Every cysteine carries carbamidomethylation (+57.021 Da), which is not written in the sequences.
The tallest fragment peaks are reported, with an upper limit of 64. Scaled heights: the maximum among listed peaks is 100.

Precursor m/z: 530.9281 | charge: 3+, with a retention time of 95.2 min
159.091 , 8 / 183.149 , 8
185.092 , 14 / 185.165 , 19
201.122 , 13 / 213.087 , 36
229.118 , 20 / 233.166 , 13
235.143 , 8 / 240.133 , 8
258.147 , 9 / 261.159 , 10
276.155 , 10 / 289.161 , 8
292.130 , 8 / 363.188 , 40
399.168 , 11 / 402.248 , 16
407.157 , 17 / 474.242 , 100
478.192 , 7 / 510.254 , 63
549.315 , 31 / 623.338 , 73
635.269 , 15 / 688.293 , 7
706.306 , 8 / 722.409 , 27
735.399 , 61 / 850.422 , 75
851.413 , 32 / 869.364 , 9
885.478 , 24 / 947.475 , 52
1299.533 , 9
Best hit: VEYQDAYVLFSEK
Assignment confidence: very high, 99%
Could also be: none found
PTMs: none
Calculated monoisotopic mass: 1589.7613 Da
Bonds covered: 8 of 12
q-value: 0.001
Protein: Heat shock protein 60 (RvY_09959-1, A0A1D1VB57)
Protein positions: 233-245
Measured neutral mass: 1589.762 Da
Order not shown by the fragments: V1-E2, Y3-D5, E12-K13
Annotated peaks:
mz,ion
276.155,y2
363.188,y3
510.254,y4
623.338,y5
722.409,y6
885.478,y7
229.118,b2
635.269,b5
706.306,b6
869.364,b7
258.147,y2-H2O
688.293,b6-H2O
201.122,a2
407.157,internal YQD
478.192,internal YQDA
Likely also present: IPDWFLNR/2 at m/z 530.78, with y2 289.161, y3 402.248, y4 549.315, y5 735.399, y6 850.422, y7 947.475

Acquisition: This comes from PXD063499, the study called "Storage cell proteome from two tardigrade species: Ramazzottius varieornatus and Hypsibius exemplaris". Species in the dataset: Ramazzottius varieornatus and Hypsibius exemplaris. Experimental condition: material: storage cells; treatment: starved 48 h. The digest was prepared with trypsin. Instrument = Orbitrap Exploris 480; fragmentation = HCD.